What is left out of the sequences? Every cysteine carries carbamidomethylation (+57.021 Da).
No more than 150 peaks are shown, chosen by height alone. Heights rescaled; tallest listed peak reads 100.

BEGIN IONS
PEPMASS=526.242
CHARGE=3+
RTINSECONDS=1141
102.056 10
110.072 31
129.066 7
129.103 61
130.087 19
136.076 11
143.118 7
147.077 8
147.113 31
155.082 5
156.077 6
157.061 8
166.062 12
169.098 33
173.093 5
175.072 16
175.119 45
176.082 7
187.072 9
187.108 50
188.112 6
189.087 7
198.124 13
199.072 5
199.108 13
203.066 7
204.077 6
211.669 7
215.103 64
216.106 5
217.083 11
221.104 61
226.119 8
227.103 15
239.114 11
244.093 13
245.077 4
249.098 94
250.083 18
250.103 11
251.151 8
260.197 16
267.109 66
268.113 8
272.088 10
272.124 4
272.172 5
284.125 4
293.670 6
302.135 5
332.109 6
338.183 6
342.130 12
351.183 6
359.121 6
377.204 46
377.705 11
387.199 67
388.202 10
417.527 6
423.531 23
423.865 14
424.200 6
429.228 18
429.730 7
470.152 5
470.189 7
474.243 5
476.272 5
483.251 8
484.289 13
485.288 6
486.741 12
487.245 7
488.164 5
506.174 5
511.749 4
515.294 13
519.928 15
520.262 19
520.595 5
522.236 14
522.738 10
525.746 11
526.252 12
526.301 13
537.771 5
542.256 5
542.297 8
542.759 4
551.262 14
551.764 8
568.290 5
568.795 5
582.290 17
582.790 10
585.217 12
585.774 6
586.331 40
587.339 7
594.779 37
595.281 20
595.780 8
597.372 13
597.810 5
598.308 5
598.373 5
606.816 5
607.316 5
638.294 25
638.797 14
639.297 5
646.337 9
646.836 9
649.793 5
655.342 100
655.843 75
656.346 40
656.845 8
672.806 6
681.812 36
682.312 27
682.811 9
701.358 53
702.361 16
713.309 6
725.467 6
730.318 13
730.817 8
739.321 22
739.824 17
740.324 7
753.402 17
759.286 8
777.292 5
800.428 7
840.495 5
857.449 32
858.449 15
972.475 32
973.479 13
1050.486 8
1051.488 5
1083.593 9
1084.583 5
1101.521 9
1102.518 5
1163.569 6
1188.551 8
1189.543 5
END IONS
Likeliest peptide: VDSSSEDGVDAKPDR
Conf.: 99%
Elemental formula: C62H101N19O29 | Theoretical neutral mass: 1575.7013 Da | Intensity explained: 39% | Bond coverage: 13 of 14 | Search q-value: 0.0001 | Measured neutral mass: 1575.704 Da | Residues the ladder does not order: P13-D14
Labelled peaks: 387.199 = y3 | 215.103 = b2 | 701.358 = y6 | 187.108 = a2 | 175.119 = y1 | 586.331 = y5 | 594.779 = y11++ | 681.812 = y13++ | 857.449 = y8 | 972.475 = y9 | 682.312 = y13++ isotope | 638.294 = y12++ | 739.321 = y14++ | 595.281 = y11++ isotope | 429.228 = y8++ | 739.824 = y14++ isotope | 702.361 = y6 isotope | 858.449 = y8 isotope | 638.797 = y12++ isotope | 551.262 = y10++ | 973.479 = y9 isotope | 515.294 = y4 | 730.318 = y14-H2O++ | 486.741 = y9++ | 102.056 = imm(E) | 388.202 = y3 isotope | 682.811 = y13++ 2nd isotope | 1101.521 = y10 | 1188.551 = y11 | 759.286 = b8-H2O | 595.780 = y11++ 2nd isotope | 551.764 = y10++ isotope | 730.817 = y14-H2O++ isotope | 429.730 = y8++ isotope | 487.245 = y9++ isotope | 800.428 = y7 | 587.339 = y5 isotope | 740.324 = y14++ 2nd isotope | 293.670 = y5++ | 332.109 = int. SED | 188.112 = a2 isotope | 585.774 = y11-H2O++ | 351.183 = y6++ | 672.806 = y13-H2O++ | 1102.518 = y10 isotope | 216.106 = b2 isotope | 302.135 = b3 | 542.256 = y10-H2O++ | 777.292 = b8 | 639.297 = y12++ 2nd isotope | 284.125 = b3-H2O | 542.759 = y10-H2O++ isotope | 272.124 = int. DGV
Another precursor seems to contribute: EHPEDQDKLSHLK (3+, m/z 525.93): 147.113 = y1 | 260.197 = y2 | 267.109 = b2 | 484.289 = y4 | 597.372 = y5 | 725.467 = y6 | 840.495 = y7

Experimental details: Sample source (organism): Mus musculus. Experimental condition: strain: T. gondii ME49 expressing GFP and luciferase; material: bone marrow-derived dendritic cells; treatment: Toxoplasma gondii infection; time: 2 h post-infection. Protease for the digest: trypsin. Spectra were recorded on Q Exactive HF using HCD fragmentation.